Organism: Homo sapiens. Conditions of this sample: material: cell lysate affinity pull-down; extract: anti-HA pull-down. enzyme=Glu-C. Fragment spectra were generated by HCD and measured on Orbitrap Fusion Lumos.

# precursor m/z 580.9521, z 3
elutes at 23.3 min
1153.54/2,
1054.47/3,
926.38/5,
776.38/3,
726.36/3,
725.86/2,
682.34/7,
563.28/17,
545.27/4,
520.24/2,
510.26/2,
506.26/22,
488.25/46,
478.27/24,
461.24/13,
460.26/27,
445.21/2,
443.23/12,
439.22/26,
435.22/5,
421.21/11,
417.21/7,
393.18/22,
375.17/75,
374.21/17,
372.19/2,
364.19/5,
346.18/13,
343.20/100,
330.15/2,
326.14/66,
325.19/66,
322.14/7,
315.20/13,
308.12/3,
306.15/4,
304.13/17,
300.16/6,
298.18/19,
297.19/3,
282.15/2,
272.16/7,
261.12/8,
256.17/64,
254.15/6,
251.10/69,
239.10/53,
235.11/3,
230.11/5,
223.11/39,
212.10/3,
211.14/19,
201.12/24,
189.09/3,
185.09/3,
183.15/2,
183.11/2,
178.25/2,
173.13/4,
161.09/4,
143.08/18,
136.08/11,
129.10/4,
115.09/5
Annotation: no assignments
Interpretation: unidentified
Precursor neutral mass: 1739.834 Da